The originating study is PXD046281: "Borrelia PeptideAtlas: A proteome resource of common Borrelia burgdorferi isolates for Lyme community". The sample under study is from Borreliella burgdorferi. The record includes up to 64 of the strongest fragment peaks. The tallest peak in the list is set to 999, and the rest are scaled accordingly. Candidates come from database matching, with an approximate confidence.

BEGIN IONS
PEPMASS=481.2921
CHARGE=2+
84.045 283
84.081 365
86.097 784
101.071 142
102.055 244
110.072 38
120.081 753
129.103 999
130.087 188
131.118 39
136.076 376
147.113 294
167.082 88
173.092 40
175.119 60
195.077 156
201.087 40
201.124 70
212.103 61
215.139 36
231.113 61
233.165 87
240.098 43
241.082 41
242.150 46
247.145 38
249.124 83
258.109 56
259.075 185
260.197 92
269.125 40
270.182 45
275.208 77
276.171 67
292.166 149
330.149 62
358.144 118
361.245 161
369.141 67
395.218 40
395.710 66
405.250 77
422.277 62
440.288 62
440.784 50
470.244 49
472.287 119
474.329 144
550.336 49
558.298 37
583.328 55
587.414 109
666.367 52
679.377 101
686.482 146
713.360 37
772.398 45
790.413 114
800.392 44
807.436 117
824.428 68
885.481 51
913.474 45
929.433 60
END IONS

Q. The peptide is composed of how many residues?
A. 8 residues.

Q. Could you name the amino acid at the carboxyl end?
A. K = lysine.

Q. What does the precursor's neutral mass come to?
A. The neutral mass is 960.570 Da, from (m/z − 1.00728) × 2.

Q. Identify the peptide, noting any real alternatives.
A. QM(+15.99)VIITLK
How sure: almost certain

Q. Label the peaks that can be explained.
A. 147.113 -> y(1); 260.197 -> y(2); 361.245 -> y(3); 474.329 -> y(4); 587.414 -> y(5); 686.482 -> y(6); 129.103 -> y(1)-H2O; 130.087 -> y(1)-NH3; 212.103 -> b(2)-CH4SO; 259.075 -> b(2)-NH3; 358.144 -> b(3)-NH3; 470.244 -> b(4)-H2O; 583.328 -> b(5)-H2O; 101.071 -> a(1); 472.287 -> prec-H2O++; 84.045 -> immonium Q-NH3; 84.081 -> immonium K-NH3; 86.097 -> immonium L/I

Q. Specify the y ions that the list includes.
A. y1, y2, y3, y4, y5 and y6.

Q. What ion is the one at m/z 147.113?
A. m/z 147.113 = y(1); the last residue (K), charge 1+.

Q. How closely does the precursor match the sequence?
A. Calculated m/z 481.2912 implies an error of +1.9 ppm.